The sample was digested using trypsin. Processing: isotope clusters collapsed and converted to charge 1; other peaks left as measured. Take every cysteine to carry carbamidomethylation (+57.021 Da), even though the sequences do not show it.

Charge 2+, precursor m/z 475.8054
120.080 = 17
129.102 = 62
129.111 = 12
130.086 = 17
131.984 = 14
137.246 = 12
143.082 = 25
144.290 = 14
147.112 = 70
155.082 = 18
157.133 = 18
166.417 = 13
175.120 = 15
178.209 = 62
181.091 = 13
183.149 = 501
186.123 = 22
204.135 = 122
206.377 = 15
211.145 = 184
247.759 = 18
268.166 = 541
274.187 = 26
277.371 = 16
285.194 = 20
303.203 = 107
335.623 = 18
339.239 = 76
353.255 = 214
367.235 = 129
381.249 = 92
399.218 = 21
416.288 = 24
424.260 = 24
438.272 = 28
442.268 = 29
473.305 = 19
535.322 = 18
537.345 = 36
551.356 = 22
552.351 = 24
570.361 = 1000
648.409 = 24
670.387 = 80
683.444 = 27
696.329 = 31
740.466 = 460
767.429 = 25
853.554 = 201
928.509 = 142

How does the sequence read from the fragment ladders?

The precursor at m/z 475.8054, charge 2+, has a neutral mass of 949.596 Da.

y ladder, starting at 19.018 for water plus a proton, read from the C-terminus:
y1 147.112: +128.094 = K
y2 204.135: +57.023 = G
y3 303.203: +99.068 = V
y4 416.288: +113.085 = L/I
y5 473.305: +57.017 = G
y6 570.361: +97.056 = P
y7 683.444: +113.083 = L/I
y8 740.466: +57.022 = G
y9 853.554: +113.088 = L/I
Step from the last y ion to MH+: 97.05 = P

b ions read from the N-terminal end; the starting point is a proton (1.007):
b2 211.145: +210.138 = a gap, perhaps L/I + P
b3 268.166: +57.021 = G
b4 381.249: +113.083 = L/I
b6 535.322: +154.073 = a gap, perhaps G + P
b7 648.409: +113.087 = L/I
How far from the last b ion to MH+ minus water? 284.18 = a gap, perhaps K + R

The peptide in the match is PLGIPGLVGK, at 949.596 Da by calculation. The steps do not tell L from I, so the letters chosen there are not shown by the ladders.

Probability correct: 0.99
Labelled peaks: 147.112 [y1 +K], 204.135 [y2 +G], 303.203 [y3 +V], 416.288 [y4 +L], 473.305 [y5 +G], 570.361 [y6 +P], 683.444 [y7 +I], 740.466 [y8 +G], 853.554 [y9 +L], 211.145 [b2 +PL], 268.166 [b3 +G], 381.249 [b4 +I], 535.322 [b6 +PG], 648.409 [b7 +L], 129.102 [y1-H2O], 130.086 [y1-NH3], 186.123 [y2-H2O], 285.194 [y3-H2O], 183.149 [a2], 353.255 [a4], 155.082 [int(PG)], 367.235 [int(PGLV)]